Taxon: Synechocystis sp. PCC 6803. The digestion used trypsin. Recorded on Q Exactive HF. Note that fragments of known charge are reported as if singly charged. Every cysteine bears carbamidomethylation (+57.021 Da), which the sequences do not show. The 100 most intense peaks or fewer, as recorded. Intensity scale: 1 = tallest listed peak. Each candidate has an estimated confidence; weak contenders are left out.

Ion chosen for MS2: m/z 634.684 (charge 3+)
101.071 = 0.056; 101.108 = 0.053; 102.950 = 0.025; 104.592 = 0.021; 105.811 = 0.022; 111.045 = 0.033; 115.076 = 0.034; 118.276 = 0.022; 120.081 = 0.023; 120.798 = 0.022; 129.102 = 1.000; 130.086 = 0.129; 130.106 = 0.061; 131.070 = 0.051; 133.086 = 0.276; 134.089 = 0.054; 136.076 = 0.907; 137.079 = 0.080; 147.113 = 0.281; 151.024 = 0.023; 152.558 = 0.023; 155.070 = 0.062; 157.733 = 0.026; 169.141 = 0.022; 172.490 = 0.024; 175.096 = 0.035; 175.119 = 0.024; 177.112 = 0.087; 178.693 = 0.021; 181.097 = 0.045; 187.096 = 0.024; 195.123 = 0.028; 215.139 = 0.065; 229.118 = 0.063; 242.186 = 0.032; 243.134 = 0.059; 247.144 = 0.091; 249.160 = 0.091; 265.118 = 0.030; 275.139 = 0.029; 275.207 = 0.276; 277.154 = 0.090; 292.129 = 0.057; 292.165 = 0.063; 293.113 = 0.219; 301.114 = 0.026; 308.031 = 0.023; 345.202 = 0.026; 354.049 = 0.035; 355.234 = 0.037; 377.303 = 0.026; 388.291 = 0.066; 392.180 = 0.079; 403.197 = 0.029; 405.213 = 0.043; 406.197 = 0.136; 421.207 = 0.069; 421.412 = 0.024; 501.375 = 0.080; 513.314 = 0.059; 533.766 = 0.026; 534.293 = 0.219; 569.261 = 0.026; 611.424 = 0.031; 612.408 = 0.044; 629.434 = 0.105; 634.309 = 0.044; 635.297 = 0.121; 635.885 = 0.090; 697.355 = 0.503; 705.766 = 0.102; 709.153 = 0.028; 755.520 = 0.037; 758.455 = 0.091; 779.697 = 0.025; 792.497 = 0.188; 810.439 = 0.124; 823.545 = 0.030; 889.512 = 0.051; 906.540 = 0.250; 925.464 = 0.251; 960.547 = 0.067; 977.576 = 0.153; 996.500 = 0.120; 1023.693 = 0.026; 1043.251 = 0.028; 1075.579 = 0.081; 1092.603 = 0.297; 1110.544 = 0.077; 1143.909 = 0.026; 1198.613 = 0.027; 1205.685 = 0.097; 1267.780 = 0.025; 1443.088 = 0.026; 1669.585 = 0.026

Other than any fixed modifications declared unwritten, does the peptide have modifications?
No reportable modification.

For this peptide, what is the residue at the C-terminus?
Lysine [K].

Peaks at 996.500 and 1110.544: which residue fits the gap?
Gap: 114.044 | Match: asparagine (N) | Residue mass: 114.043

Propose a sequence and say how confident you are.
KYEIYLDANYQLIKK (99%)

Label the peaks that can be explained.
101.071 -> imm(Q), 101.108 -> a1, 129.102 -> y1-H2O, 130.086 -> y1-NH3, 130.106 -> y1-H2O isotope, 136.076 -> imm(Y), 137.079 -> imm(Y) isotope, 147.113 -> y1, 215.139 -> EI-CO internal, 229.118 -> LD internal, 242.186 -> IK internal, 243.134 -> EI internal, 249.160 -> IY-CO internal, 265.118 -> YE-CO internal, 275.139 -> b2-NH3, 275.207 -> y2, 277.154 -> IY internal, 292.129 -> YQ internal, 292.165 -> b2, 293.113 -> YE internal, 301.114 -> DAN internal, 355.234 -> QLI internal, 388.291 -> y3, 392.180 -> YLD internal, 403.197 -> b3-H2O, 405.213 -> YQL internal, 406.197 -> YEI internal, 421.207 -> b3, 501.375 -> y4, 534.293 -> b4, 569.261 -> YEIY internal, 612.408 -> y5-NH3, 629.434 -> y5, 697.355 -> b5, 792.497 -> y6, 810.439 -> b6, 889.512 -> y7-NH3, 906.540 -> y7, 925.464 -> b7, 960.547 -> y8-NH3, 977.576 -> y8, 996.500 -> b8, 1075.579 -> y9-NH3, 1092.603 -> y9, 1110.544 -> b9, 1205.685 -> y10